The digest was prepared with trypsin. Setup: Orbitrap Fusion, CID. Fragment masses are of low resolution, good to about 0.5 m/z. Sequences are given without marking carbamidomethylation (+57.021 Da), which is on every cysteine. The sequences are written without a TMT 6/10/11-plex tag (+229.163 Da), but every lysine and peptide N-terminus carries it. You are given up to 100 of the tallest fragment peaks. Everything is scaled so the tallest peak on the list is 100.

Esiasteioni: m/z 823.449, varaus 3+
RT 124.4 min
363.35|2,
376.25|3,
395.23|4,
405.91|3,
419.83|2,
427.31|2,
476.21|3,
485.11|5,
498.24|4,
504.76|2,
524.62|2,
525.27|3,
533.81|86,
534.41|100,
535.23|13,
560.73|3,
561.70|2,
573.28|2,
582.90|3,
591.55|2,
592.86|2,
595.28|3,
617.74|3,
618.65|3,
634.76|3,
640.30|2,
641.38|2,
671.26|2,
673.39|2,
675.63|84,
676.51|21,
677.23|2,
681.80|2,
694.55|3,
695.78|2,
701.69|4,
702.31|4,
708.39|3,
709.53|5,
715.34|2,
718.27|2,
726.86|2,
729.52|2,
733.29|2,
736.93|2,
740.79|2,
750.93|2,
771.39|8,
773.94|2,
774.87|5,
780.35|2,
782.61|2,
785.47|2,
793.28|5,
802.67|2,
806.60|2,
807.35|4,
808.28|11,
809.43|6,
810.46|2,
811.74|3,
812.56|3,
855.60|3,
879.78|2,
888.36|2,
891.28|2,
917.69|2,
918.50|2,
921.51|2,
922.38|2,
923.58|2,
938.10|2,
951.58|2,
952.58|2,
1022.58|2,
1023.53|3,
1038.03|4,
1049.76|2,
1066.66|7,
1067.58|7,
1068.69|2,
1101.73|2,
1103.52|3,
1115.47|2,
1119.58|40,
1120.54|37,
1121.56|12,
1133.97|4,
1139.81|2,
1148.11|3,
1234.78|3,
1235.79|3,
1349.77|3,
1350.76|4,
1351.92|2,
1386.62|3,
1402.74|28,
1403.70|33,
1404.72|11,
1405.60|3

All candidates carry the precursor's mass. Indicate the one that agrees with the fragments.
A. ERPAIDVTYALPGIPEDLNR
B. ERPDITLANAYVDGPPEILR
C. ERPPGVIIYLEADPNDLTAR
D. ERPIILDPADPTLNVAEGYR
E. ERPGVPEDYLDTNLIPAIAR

Candidate D. The b and y ions that match come to 4 for A, 4 for B, 4 for C, 25 for D and 6 for E.

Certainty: 0.99
Marked peaks: y3 = 395.23 | b5++ = 419.83 | b7++ = 533.81 | y5 = 595.28 | b10++ = 675.63 | b4-NH3 = 708.39 | y7 = 808.28 | y7 isotope = 809.43 | y9 = 1022.58 | b7 = 1066.66 | y10 = 1119.58 | b9 = 1234.78 | b9 isotope = 1235.79 | b10 = 1349.77 | y13 = 1402.74